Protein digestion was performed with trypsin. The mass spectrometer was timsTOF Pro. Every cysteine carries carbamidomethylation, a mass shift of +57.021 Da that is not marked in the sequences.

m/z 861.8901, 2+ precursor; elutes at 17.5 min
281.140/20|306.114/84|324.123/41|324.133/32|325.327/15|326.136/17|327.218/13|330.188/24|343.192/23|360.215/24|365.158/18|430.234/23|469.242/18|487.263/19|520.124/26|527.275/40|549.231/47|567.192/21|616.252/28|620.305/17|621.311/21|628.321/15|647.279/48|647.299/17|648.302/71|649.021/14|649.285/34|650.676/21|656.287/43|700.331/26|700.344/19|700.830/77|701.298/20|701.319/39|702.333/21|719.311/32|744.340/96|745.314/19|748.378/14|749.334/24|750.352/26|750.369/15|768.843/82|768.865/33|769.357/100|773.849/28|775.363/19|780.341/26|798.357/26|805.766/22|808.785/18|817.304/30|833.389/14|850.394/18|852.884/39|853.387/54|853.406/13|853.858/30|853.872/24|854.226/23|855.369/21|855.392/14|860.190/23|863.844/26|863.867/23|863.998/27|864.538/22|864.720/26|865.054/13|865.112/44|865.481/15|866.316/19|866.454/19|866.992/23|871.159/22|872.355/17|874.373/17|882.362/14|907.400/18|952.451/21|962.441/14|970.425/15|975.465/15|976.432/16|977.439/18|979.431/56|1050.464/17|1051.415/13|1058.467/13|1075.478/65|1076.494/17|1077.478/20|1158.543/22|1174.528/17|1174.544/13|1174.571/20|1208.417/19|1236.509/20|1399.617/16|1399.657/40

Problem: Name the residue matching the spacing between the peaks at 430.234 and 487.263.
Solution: The observed gap, 57.029, agrees with the residue mass of glycine (G), 57.021.

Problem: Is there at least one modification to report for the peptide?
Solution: No modification to report.

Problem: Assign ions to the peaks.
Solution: b_3-H2O (306.114) | b_3 (324.133) | y_3 (430.234) | y_4 (487.263) | int(PQVTT) (527.275) | b_5 (549.231) | a_6 (620.305) | b_12++ (647.279) | y_5 (647.299) | b_6 (648.302) | y_12++ (700.331) | y_6 (744.340) | y_13++ (768.865) | b_14-NH3++ (780.341) | y_14++ (833.389) | b_8 (850.394) | prec-H2O++ (852.884) | prec-NH3++ (853.387) | y_7-H2O (855.392) | b_9 (979.431) | y_9-NH3 (1058.467) | y_9 (1075.478) | b_10 (1076.494) | y_10 (1174.544) | b_11 (1236.509) | y_12 (1399.657)

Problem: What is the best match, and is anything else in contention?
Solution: GEHPQVTTEPCGPWK [0.99]

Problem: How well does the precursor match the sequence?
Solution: m/z (calc) = 861.8989; error = -10.2 ppm.

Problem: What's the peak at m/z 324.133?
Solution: Ion b_3 is the peak at m/z 324.133: the first 3 residues (GEH), charge 1+.

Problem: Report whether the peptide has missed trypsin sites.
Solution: Zero.